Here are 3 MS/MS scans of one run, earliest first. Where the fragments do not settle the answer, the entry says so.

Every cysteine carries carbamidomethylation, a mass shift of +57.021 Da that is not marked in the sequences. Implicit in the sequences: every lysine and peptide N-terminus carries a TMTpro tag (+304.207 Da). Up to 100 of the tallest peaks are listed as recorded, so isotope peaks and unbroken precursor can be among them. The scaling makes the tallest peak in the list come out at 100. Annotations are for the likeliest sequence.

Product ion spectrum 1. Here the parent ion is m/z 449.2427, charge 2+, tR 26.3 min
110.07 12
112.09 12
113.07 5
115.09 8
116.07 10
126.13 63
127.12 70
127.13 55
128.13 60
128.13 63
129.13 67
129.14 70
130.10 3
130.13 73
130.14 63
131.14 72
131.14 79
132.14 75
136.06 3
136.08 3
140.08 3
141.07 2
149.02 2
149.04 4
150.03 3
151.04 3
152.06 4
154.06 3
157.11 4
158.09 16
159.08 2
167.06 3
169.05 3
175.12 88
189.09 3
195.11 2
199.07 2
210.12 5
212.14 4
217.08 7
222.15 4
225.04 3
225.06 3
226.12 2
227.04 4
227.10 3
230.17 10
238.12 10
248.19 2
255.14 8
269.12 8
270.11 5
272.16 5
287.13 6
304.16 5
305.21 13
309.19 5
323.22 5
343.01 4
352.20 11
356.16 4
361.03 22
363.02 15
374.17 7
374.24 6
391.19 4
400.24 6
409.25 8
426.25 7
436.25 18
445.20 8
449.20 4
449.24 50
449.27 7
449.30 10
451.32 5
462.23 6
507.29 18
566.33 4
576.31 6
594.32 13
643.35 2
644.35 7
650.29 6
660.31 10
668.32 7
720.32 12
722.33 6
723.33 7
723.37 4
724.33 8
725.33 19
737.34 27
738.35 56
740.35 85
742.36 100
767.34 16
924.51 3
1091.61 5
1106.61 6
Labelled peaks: no assignments
Matches: not identified

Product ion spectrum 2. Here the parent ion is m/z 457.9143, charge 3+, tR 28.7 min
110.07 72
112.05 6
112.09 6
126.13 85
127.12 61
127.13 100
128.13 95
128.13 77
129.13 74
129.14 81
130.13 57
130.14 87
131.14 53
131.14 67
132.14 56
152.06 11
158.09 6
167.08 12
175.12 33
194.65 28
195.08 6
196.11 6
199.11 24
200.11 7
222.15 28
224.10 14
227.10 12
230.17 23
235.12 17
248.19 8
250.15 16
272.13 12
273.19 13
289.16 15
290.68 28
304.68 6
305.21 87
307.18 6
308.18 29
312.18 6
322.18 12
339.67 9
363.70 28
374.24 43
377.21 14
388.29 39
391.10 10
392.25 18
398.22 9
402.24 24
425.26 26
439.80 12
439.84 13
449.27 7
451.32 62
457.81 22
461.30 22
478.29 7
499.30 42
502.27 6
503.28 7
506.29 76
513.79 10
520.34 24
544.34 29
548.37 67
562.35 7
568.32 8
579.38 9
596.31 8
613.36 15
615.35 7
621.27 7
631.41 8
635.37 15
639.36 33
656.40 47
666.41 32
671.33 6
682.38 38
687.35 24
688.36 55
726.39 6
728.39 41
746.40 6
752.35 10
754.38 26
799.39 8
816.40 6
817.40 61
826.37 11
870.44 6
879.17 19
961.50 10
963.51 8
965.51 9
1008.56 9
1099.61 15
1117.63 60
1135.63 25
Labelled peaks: 451.32 is y1, 548.37 is y2, 392.25 is b1, 449.27 is b2, 506.29 is b3, 322.18 is b4²⁺, 631.41 is y3-H3PO4, 726.39 is b5-H3PO4, 363.70 is b5-H3PO4²⁺, 478.29 is a3, 425.26 is prec-H3PO4³⁺, 110.07 is imm(H), 305.21 is cleaved tag, 126.13 is reporter ion, 127.12 is reporter ion, 127.13 is reporter ion, 128.13 is reporter ion, 128.13 is reporter ion, 129.13 is reporter ion, 129.14 is reporter ion, 130.13 is reporter ion, 130.14 is reporter ion, 131.14 is reporter ion, 131.14 is reporter ion, 132.14 is reporter ion
Matches:
1) SGGHT[Phospho]PK (fairly confident)
Molecular formula: C44[13C]14H97N12[15N]4O19P | Calculated monoisotopic mass: 1370.7205 Da | Matched intensity: 50% | Bond coverage: 6 of 6 | Protein match: B-cell CLL/lymphoma 9 protein (Bcl9, Q9D219) | Residues whose order the peaks leave open: none

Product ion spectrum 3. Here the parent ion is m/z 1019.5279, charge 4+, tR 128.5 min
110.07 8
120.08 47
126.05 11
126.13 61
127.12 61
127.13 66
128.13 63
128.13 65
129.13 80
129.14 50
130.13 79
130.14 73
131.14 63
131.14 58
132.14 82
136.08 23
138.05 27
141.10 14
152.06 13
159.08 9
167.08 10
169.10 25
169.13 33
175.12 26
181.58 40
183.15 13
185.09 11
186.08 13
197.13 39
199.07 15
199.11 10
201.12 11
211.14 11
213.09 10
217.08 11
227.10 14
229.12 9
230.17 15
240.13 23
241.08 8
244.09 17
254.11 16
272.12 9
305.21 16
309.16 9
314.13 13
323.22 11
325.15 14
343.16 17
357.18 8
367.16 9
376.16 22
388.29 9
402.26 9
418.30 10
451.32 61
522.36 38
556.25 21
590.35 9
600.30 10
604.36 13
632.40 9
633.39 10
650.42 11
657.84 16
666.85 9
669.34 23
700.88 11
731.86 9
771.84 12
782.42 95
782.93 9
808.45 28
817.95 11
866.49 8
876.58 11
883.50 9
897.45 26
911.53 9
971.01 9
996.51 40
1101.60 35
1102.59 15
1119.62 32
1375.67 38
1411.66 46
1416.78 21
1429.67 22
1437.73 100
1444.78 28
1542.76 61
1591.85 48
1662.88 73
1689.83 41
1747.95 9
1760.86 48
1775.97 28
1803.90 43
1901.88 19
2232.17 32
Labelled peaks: no assignments
Matches: unassigned

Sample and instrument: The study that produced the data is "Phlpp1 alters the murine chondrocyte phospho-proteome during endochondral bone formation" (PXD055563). The sample derives from Mus musculus. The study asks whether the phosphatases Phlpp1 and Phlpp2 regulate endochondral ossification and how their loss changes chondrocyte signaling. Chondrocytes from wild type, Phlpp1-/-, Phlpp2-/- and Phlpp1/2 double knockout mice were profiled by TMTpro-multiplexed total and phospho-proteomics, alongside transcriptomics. Conditions of this sample: material: chondrocytes; extract: phosphopeptide enriched (Fe-NTA); fraction: 08. Proteins were subjected to digestion with trypsin. Spectra were acquired on Orbitrap Fusion Lumos.